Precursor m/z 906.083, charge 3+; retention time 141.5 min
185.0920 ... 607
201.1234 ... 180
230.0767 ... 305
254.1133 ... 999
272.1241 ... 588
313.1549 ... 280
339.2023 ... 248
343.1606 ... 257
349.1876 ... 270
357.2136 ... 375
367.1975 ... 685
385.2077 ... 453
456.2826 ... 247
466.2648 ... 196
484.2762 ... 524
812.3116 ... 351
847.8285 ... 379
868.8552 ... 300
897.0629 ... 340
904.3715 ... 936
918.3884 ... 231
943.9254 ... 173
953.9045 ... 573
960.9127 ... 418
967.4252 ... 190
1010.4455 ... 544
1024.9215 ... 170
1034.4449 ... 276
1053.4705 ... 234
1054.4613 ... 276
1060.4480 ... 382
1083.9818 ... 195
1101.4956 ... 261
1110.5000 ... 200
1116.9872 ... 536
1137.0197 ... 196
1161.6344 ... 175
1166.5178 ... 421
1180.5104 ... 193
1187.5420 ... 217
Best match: SPSIVLADADMEHAVEQC[Carbamidomethyl]HEALFF
Reliability: 0.90
Formula: C119H178N30O39S2
Calculated mass: 2715.2309 Da
Explained intensity: 49%
Protein match: Aldehyde dehydrogenase X, mitochondrial (ALDH1B1, P30837)
Observed mass: 2715.227 Da
Residues whose order the peaks leave open: S1-P2, D8-V15, E16-L22
Peak identities: 313.15 -> y2, 1180.51 -> y9, 1024.92 -> y17^2, 1060.45 -> y18^2, 1116.99 -> y19^2, 1166.52 -> y20^2, 185.09 -> b2, 272.12 -> b3, 385.21 -> b4, 484.28 -> b5, 1034.44 -> y8-17, 254.11 -> b3-18, 367.20 -> b4-18, 466.26 -> b5-18, 357.21 -> a4, 456.28 -> a5, 201.12 -> internal SI

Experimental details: The sample is from Homo sapiens. Sample conditions: run type: fraction series; material: cell lysate tryptic digest; method: 2D SCX-RP UHPLC-MS/MS, long gradients; fraction: SCX 50 mM salt step. How were the ions fragmented? By HCD.